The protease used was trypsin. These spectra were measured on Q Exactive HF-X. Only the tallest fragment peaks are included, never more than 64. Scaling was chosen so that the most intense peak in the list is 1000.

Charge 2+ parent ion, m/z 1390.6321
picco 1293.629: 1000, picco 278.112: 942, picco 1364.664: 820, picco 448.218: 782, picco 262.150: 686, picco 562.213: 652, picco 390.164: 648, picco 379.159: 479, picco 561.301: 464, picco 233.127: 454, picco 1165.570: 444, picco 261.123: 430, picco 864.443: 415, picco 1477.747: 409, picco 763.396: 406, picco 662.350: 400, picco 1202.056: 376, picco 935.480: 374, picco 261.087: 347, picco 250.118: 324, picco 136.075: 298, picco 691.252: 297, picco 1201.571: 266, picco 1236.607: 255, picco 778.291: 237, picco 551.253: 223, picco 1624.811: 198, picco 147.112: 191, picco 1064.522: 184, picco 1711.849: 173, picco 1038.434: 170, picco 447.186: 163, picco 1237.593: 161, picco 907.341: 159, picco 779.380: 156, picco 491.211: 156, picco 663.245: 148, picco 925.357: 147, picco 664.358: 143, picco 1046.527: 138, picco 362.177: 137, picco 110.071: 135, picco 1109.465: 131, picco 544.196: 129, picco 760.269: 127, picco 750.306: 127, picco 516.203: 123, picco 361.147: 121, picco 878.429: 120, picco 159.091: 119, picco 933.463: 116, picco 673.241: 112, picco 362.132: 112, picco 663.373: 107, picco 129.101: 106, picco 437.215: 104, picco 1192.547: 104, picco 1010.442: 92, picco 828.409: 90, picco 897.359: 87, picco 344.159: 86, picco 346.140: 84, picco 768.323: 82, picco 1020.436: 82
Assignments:
ion	m/z
y1-H2O	129.101
imm. Y	136.075
y1	147.112
imm. W	159.091
int. PY-CO	233.127
a2	250.118
b2-NH3	261.087
int. PY	261.123
b2	278.112
b3-H2O	361.147
b3-NH3	362.132
b3	379.159
int. PYE	390.164
int. PYEG	447.186
y3	448.218
int. TPYE	491.211
y4	561.301
int. PYEGD	562.213
y5	662.350
int. PYEGDE	691.252
b6-H2O	750.306
y6	763.396
b6	768.323
y7	864.443
y8	935.480
y9	1064.522
y10	1165.570
y22-H2O++	1192.547
y11	1236.607
y12	1293.629
y13	1364.664
y14	1477.747
y15	1624.811
y16	1711.849
Best match: NYTPYEGDESFLAGATQ[Deamidated]ATTTLWDK
Est. probability: 99%
Modifications: deamidation on Q17; Precursor mass error: -0.2 ppm; Share of listed intensity explained: 72%; Bond coverage: 18 of 24; Measured neutral mass: 2779.250 Da; Order taken from the database: N1-Y2, P4-E6, G7-E9, W23-D24